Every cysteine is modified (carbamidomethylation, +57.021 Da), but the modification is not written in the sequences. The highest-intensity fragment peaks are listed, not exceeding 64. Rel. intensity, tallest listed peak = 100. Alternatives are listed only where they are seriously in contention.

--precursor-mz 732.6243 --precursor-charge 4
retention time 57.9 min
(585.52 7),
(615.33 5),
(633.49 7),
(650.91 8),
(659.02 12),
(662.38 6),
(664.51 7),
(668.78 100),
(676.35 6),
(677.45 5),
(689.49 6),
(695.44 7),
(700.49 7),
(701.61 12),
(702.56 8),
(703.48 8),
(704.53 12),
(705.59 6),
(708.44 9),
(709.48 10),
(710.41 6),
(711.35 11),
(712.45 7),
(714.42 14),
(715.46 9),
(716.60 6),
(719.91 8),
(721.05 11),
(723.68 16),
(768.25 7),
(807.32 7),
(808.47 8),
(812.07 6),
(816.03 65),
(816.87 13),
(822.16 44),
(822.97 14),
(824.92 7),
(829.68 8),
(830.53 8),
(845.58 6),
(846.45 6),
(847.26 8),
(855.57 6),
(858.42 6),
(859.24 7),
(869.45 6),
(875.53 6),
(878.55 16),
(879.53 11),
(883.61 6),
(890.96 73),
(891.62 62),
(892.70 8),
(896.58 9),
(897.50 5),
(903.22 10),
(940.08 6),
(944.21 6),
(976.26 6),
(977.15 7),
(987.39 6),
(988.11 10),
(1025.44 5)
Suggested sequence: ATEEIADSSPLGLTDSGNPKLYRDHLK
P(correct): 0.90
Formula: C126H203N35O45
Calculated mass: 2926.4672 Da
Matched intensity: 4%
Bonds covered: 3 of 26
Protein: NACHT, LRR and PYD domains-containing protein 4F (Nlrp4g, Q3UWL9)
Position in protein: 87-113
Protein's organism: Mus musculus
Peak identities:
(585.52 7) n/a,
(615.33 5) b6,
(633.49 7) n/a,
(650.91 8) n/a,
(659.02 12) n/a,
(662.38 6) n/a,
(664.51 7) n/a,
(668.78 100) n/a,
(676.35 6) n/a,
(677.45 5) n/a,
(689.49 6) n/a,
(695.44 7) n/a,
(700.49 7) n/a,
(701.61 12) n/a,
(702.56 8) n/a,
(703.48 8) n/a,
(704.53 12) y19^3,
(705.59 6) n/a,
(708.44 9) n/a,
(709.48 10) n/a,
(710.41 6) n/a,
(711.35 11) n/a,
(712.45 7) n/a,
(714.42 14) y12^2,
(715.46 9) n/a,
(716.60 6) n/a,
(719.91 8) n/a,
(721.05 11) n/a,
(723.68 16) n/a,
(768.25 7) n/a,
(807.32 7) n/a,
(808.47 8) n/a,
(812.07 6) n/a,
(816.03 65) n/a,
(816.87 13) n/a,
(822.16 44) n/a,
(822.97 14) n/a,
(824.92 7) n/a,
(829.68 8) n/a,
(830.53 8) n/a,
(845.58 6) n/a,
(846.45 6) n/a,
(847.26 8) n/a,
(855.57 6) n/a,
(858.42 6) n/a,
(859.24 7) n/a,
(869.45 6) n/a,
(875.53 6) n/a,
(878.55 16) n/a,
(879.53 11) n/a,
(883.61 6) n/a,
(890.96 73) n/a,
(891.62 62) n/a,
(892.70 8) n/a,
(896.58 9) n/a,
(897.50 5) n/a,
(903.22 10) n/a,
(940.08 6) n/a,
(944.21 6) n/a,
(976.26 6) n/a,
(977.15 7) n/a,
(987.39 6) n/a,
(988.11 10) n/a,
(1025.44 5) n/a

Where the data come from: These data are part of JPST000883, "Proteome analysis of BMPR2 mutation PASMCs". The origin of the sample is Mus musculus. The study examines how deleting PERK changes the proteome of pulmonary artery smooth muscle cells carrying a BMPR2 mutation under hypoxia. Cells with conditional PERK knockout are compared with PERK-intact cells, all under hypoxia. Recorded for this sample: material: pulmonary artery smooth muscle cells; treatment: hypoxia. For digestion, trypsin was used. Data were collected on Orbitrap Fusion ETD. Fragment m/z values are accurate only to about 0.5.